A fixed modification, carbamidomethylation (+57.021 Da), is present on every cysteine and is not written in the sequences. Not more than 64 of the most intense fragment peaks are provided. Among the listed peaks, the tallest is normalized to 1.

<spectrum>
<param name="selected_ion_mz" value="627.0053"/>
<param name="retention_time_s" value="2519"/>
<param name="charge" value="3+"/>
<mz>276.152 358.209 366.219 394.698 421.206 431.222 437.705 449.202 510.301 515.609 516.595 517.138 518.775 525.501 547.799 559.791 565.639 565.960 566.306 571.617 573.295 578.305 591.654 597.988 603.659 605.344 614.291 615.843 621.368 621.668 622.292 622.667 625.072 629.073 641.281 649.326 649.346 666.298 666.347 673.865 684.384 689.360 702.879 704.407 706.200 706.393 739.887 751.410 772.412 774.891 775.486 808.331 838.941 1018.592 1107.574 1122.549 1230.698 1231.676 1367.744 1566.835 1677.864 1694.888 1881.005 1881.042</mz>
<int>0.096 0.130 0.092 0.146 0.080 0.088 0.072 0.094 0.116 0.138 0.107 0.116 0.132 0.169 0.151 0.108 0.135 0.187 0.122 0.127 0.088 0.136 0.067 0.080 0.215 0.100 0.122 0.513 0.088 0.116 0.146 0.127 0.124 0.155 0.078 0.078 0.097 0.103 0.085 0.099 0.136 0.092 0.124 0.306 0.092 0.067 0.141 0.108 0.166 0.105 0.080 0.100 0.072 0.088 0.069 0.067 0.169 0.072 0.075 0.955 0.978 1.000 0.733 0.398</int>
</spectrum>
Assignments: {"1694.888": "y15", "1677.864": "y15-NH3", "1566.835": "y14", "615.843": "y11++", "704.407": "y6", "1230.698": "y11", "739.887": "y13-NH3++", "684.384": "y12++", "565.639": "y15+++", "649.346": "b6", "276.152": "y2", "366.219": "b4-H2O", "431.222": "b8++", "1018.592": "y9", "1367.744": "y12", "838.941": "y15-H2O++"}
Likeliest peptide: ALQAQHPDKSVMLIAEK [high, 90%]
PTMs: none; Formula: C82H139N23O25S; Precursor error: -4.9 ppm; Matched intensity: 44%; Bonds covered: 7 of 16; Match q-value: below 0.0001; Neutral mass: 1877.994 Da; Order not fixed by the main ion series: A1-L2, A4-Q5, P7-D8, K9-V11, M12-A15, E16-K17

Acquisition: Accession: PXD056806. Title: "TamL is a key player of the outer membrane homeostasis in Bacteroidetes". Sample source (organism): Flavobacterium johnsoniae. The peptides come from proteins digested with trypsin. Mass spectrometer used: timsTOF Pro.